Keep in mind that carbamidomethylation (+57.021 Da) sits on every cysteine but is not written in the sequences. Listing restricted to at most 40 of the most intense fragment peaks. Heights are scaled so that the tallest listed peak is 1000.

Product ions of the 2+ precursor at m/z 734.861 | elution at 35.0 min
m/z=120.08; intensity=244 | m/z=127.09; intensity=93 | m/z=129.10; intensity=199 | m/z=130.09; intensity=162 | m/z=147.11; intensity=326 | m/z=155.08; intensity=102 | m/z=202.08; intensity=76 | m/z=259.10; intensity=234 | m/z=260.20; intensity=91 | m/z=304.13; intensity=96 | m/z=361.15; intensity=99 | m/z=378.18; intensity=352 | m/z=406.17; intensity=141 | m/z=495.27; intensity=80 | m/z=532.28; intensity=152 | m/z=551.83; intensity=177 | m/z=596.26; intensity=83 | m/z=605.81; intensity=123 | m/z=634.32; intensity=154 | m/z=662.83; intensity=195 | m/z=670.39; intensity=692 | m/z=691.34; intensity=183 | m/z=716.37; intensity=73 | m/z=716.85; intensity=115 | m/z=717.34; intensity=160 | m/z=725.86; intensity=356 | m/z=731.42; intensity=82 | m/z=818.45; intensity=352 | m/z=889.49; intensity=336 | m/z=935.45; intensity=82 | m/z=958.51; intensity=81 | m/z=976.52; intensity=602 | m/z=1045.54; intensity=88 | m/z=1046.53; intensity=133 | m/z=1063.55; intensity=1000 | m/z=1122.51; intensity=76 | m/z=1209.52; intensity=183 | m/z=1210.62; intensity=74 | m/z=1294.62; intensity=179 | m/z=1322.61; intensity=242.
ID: SGGGFSSASNRGGSIK
Confidence: 99%
Molecular formula: C59H97N21O23
Monoisotopic mass: 1467.7066 Da
Explained intensity: 78%
Cleavages seen: 11 of 15
From protein: Keratin, type II cytoskeletal 3 (KRT3, P12035)
Annotated peaks:
m/z=120.08; intensity=244; ion=imm(F) | m/z=127.09; intensity=93; ion=n/a | m/z=129.10; intensity=199; ion=y1-H2O+ | m/z=130.09; intensity=162; ion=y1-NH3+ | m/z=147.11; intensity=326; ion=y1+ | m/z=155.08; intensity=102; ion=n/a | m/z=202.08; intensity=76; ion=b3+ | m/z=259.10; intensity=234; ion=b4+ | m/z=260.20; intensity=91; ion=y2+ | m/z=304.13; intensity=96; ion=n/a | m/z=361.15; intensity=99; ion=n/a | m/z=378.18; intensity=352; ion=a5+ | m/z=406.17; intensity=141; ion=b5+ | m/z=495.27; intensity=80; ion=n/a | m/z=532.28; intensity=152; ion=y11++ | m/z=551.83; intensity=177; ion=n/a | m/z=596.26; intensity=83; ion=b14-H2O++ | m/z=605.81; intensity=123; ion=y12++ | m/z=634.32; intensity=154; ion=y13++ | m/z=662.83; intensity=195; ion=y14++ | m/z=670.39; intensity=692; ion=n/a | m/z=691.34; intensity=183; ion=y15++ | m/z=716.37; intensity=73; ion=n/a | m/z=716.85; intensity=115; ion=n/a | m/z=717.34; intensity=160; ion=n/a | m/z=725.86; intensity=356; ion=p-H2O++ | m/z=731.42; intensity=82; ion=y7+ | m/z=818.45; intensity=352; ion=y8+ | m/z=889.49; intensity=336; ion=y9+ | m/z=935.45; intensity=82; ion=n/a | m/z=958.51; intensity=81; ion=y10-H2O+ | m/z=976.52; intensity=602; ion=y10+ | m/z=1045.54; intensity=88; ion=y11-H2O+ | m/z=1046.53; intensity=133; ion=y11-NH3+ | m/z=1063.55; intensity=1000; ion=y11+ | m/z=1122.51; intensity=76; ion=n/a | m/z=1209.52; intensity=183; ion=b14+ | m/z=1210.62; intensity=74; ion=y12+ | m/z=1294.62; intensity=179; ion=a15+ | m/z=1322.61; intensity=242; ion=b15+.

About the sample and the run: The sample was taken from Homo sapiens. Conditions of this sample: material: stimulated saliva; extract: LysC and trypsin digest; method: nano-LC C18 reversed phase, Q Exactive HF, top12 DDA HCD. Peptide fragmentation: HCD.